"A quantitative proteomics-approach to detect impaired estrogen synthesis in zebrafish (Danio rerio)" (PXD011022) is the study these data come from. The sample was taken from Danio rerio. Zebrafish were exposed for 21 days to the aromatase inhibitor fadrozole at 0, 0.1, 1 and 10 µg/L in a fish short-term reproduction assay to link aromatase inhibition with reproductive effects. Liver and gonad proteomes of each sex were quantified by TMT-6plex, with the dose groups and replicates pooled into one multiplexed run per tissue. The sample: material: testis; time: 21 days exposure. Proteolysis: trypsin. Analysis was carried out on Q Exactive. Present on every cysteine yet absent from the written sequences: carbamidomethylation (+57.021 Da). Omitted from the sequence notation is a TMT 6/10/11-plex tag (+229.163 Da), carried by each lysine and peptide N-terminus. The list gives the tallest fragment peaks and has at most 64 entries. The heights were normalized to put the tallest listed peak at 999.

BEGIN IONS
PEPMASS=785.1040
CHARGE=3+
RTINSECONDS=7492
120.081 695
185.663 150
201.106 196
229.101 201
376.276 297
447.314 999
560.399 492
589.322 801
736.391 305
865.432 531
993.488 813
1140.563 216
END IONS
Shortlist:
1. MLDFEQFLPMLQAIAK (confidence 0.99)
Modified residues: only the fixed ones; Formula: C104[13C]8H179N21[15N]2O27S2; Monoisotopic mass: 2352.2991 Da; Precursor error: -3.8 ppm; Intensity explained: 97%; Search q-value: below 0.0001; Precursor neutral mass: 2352.290 Da; Residues the ladder does not order: M1-D3, L8-A13
Interpreted peaks:
447.314 y2
993.488 b6
589.322 b3
120.081 F immonium
865.432 b5
560.399 y3
736.391 b4
376.276 y1
1140.563 b7
229.101 internal PM
201.106 internal PM-CO